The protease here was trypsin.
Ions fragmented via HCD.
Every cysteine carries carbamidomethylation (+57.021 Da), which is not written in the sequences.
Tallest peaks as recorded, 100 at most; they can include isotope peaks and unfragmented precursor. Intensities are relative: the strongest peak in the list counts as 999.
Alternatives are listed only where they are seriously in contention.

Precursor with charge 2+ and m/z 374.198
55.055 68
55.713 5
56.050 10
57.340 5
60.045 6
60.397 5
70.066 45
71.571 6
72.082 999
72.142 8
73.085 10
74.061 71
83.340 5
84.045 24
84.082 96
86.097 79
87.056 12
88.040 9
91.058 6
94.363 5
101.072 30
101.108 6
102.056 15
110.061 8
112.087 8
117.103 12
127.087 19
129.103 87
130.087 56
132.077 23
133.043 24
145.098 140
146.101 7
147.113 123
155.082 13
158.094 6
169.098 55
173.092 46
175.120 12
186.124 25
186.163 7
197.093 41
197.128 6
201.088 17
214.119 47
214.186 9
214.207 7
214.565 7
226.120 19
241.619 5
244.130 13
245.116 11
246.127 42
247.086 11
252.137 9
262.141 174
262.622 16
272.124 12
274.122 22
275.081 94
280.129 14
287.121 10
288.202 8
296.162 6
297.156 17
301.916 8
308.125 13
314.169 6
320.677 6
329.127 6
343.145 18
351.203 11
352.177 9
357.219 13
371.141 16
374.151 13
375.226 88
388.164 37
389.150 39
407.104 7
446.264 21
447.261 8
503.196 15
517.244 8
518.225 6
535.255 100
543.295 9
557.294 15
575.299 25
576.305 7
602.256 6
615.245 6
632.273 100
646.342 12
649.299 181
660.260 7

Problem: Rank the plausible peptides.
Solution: {"TAEALDK": "98%"}

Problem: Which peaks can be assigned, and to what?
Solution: 262.141 = y(2) | 145.098 = a(2) | 147.113 = y(1) | 84.082 = imm. K-NH3 | 129.103 = y(1)-H2O | 86.097 = imm. L/I | 74.061 = a(1) | 130.087 = y(1)-NH3 | 173.092 = b(2) | 575.299 = y(5) | 84.045 = imm. E-H2O | 446.264 = y(4) | 557.294 = y(5)-H2O | 102.056 = imm. E | 244.130 = y(2)-H2O | 155.082 = b(2)-H2O | 272.124 = internal AEA | 646.342 = y(6) | 245.116 = y(2)-NH3 | 88.040 = imm. D | 576.305 = y(5)+i | 146.101 = a(2)+i | 296.162 = internal EAL-H2O | 101.108 = imm. K | 314.169 = internal EAL

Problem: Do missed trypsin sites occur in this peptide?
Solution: The peptide contains none.

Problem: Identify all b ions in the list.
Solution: b2.

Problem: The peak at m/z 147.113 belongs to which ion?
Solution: It is y(1) at m/z 147.113: the last residue (K), charge 1+.

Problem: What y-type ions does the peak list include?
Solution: y1, y2, y4, y5 and y6.